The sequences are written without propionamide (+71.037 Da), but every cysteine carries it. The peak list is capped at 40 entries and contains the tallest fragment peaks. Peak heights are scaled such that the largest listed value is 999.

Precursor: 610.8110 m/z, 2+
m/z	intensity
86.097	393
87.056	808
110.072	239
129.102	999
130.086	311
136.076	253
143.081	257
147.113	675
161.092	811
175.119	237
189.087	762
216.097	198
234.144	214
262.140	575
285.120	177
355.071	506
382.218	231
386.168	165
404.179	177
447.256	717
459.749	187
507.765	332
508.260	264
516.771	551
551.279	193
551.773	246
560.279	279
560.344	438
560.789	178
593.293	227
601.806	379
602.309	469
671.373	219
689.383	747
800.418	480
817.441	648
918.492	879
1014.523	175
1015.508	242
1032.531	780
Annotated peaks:
m/z 147.113: y1 +K
m/z 262.140: y2 +D
m/z 447.256: y4 +GK
m/z 560.344: y5 +L
m/z 689.383: y6 +E
m/z 817.441: y7 +Q
m/z 918.492: y8 +T
m/z 459.749: y8++
m/z 1032.531: y9 +N
m/z 516.771: y9++
m/z 189.087: b2 +TS
m/z 404.179: b4 +NT
m/z 129.102: y1-H2O
m/z 130.086: y1-NH3
m/z 671.373: y6-H2O
m/z 800.418: y7-NH3
m/z 1014.523: y9-H2O
m/z 1015.508: y9-NH3
m/z 507.765: y9-H2O++
m/z 508.260: y9-NH3++
m/z 551.279: y10-H2O++
m/z 551.773: y10-NH3++
m/z 285.120: b3-H2O
m/z 386.168: b4-H2O
m/z 161.092: a2
m/z 601.806: prec-H2O++
m/z 216.097: internal-NT
m/z 86.097: imm L/I
m/z 87.056: imm N
m/z 602.309: prec-H2O++ iso1
Candidates:
* TSNTQELGKDK - 99%
Matched intensity: 84%
Backbone bonds with an ion: 8 of 10
From protein: Serrate RNA effector molecule homolog (SRRT, Q9BXP5)
Position in protein: 702-712
Organism: Homo sapiens
Observed mass: 1219.607 Da
Specificity: one end was not made by the enzyme
Residues whose order the peaks leave open: T1-S2, G8-K9

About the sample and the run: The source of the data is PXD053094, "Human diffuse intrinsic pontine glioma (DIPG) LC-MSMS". The sample is from Homo sapiens. Conditions of this sample: material: anti-Flag immunoprecipitate from whole-cell lysate; extract: Flag affinity pull-down, SDS-PAGE gel bands. Cleaved with trypsin. Instrument = Q Exactive HF; fragmentation = HCD.